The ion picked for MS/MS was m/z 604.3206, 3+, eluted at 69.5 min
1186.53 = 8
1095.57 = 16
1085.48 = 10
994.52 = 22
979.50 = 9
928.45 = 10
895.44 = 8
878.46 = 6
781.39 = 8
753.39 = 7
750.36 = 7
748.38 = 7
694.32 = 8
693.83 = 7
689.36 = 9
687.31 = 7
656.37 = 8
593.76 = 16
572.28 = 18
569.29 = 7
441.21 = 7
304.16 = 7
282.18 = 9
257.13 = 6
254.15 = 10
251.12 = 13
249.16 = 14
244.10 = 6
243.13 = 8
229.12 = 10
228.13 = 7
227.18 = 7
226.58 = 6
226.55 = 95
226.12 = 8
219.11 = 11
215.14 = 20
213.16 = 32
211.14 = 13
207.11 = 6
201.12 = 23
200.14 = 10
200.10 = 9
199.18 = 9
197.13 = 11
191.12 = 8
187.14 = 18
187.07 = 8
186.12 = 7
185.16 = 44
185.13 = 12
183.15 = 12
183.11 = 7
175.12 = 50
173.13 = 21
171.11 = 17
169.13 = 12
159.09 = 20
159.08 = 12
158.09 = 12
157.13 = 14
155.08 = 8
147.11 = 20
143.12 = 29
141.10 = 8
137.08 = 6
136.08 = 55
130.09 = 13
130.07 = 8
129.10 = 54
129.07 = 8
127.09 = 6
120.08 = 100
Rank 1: LVVLSITGFGHDGPEGGR
Estimated probability: 90%
Molecular formula: C80H127N23O25 | Calculated monoisotopic mass: 1809.9373 Da | Mass error: +1.4 ppm | Bond coverage: 8 of 17 | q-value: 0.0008
Matched peaks: 120.08 immonium F | 175.12 y1 | 185.16 a2 | 213.16 b2 | 572.28 y6 | 593.76 y12^2 | 158.09 y1-NH3 | 1085.48 y11 | 1186.53 y12 | 781.39 b16-H2O^2 | 750.36 y15^2 | 687.31 y7 | 693.83 y14^2

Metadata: Experimental condition: material: tomb wall material. Proteins were cut into peptides with trypsin. Instrument for these spectra: Orbitrap Exploris 480.